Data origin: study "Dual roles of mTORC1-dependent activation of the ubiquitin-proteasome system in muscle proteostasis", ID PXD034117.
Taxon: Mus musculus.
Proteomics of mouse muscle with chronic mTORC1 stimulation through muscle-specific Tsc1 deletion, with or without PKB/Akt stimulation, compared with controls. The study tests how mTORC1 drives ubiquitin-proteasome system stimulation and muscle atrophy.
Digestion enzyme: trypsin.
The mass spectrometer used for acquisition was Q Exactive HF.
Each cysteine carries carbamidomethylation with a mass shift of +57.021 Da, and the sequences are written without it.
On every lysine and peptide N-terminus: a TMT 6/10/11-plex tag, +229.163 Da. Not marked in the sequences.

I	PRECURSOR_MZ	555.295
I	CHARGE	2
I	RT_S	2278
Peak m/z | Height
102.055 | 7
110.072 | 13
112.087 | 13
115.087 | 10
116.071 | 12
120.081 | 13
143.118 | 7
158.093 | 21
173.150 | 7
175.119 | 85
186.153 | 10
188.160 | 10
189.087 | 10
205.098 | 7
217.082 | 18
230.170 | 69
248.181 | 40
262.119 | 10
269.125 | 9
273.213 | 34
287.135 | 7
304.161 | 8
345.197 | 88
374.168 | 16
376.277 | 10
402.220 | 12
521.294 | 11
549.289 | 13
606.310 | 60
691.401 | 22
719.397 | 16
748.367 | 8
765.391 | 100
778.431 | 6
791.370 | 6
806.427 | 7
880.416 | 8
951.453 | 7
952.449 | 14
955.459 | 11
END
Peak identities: 175.119 (y1+), 304.161 (y2+), 765.391 (y7+), 345.197 (b1+), 402.220 (b2+), 549.289 (b3+), 606.310 (b4+), 719.397 (b5+), 806.427 (b6+), 158.093 (y1-NH3+), 287.135 (y2-NH3+), 374.168 (y3-NH3+), 748.367 (y7-NH3+), 521.294 (a3+), 691.401 (a5+), 778.431 (a6+), 189.087 (internal SE-CO), 205.098 (internal GF), 217.082 (internal SE), 262.119 (internal GFG), 102.055 (imm(E)), 112.087 (imm(R-NH3)), 120.081 (imm(F)), 230.170 (cleaved tag)
First choice: N[Deamidated]GFGISER
Posterior probability: 0.99
Elemental formula: C45[13C]4H77N12[15N]O16
Matched intensity: 75%
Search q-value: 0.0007
From protein: Junctophilin-1 (Jph1, Q9ET80)
Organism: Mus musculus
Stretches of unproven order: none